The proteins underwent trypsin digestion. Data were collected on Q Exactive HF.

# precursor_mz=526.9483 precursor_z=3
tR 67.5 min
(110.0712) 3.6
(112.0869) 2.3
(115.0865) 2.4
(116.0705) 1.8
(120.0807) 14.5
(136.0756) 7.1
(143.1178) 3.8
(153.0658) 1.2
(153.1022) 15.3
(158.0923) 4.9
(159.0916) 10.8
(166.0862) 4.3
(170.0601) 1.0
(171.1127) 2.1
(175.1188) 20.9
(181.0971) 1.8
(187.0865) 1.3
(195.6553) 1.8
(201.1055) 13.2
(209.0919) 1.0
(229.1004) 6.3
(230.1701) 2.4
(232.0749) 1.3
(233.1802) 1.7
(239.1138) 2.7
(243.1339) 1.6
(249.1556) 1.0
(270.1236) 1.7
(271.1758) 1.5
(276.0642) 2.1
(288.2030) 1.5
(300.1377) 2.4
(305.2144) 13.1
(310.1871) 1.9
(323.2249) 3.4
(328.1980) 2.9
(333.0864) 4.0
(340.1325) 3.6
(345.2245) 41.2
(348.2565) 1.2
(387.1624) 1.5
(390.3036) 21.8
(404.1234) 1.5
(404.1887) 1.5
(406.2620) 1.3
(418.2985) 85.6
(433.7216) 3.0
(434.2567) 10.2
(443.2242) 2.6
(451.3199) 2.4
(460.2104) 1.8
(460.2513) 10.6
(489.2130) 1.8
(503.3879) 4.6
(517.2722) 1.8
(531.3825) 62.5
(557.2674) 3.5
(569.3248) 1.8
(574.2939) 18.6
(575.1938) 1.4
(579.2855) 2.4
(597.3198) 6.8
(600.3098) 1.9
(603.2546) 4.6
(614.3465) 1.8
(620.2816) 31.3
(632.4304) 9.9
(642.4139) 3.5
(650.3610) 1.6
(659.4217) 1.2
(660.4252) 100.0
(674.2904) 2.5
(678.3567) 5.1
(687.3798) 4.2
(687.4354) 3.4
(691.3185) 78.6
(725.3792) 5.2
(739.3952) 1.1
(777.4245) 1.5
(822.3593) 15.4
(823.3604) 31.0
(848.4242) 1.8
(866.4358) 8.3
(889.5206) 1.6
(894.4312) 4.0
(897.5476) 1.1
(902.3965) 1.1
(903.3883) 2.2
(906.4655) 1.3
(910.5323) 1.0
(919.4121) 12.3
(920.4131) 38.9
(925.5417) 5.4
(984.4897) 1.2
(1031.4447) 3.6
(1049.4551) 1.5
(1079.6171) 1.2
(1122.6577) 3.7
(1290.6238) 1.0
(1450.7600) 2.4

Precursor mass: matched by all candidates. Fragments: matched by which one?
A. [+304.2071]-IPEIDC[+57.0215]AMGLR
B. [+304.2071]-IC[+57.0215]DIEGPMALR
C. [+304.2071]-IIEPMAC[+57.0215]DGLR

Final answer: C, [+304.2071]-IIEPMAC[+57.0215]DGLR. How many b and y ions does each candidate match? 5 for A, 3 for B and 12 for C.

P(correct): 99%
Fragment ions: 660.4252 b3, 418.2985 b1, 691.3185 y6, 531.3825 b2, 345.2245 y3, 620.2816 y5, 390.3036 a1, 175.1188 y1, 822.3593 y7, 201.1055 PM-CO internal, 305.2144 whole tag, 919.4121 y8, 460.2513 y4, 632.4304 a3, 229.1004 PM internal, 158.0923 y1-NH3, 503.3879 a2, 603.2546 y5-NH3, 333.0864 C[+57.0215]DG internal, 143.1178 GL-CO internal, 642.4139 b3-H2O, 328.1980 y3-NH3, 443.2242 y4-NH3, 674.2904 y6-NH3, 300.1377 PMA internal, 112.0869 imm R-NH3, 276.0642 C[+57.0215]D internal, 171.1127 GL internal, 460.2104 y8 2+, 243.1339 IE internal, 271.1758 y2-NH3, 404.1234 AC[+57.0215]DG internal, 288.2030 y2, 575.1938 PMAC[+57.0215]D internal, 232.0749 AC[+57.0215] internal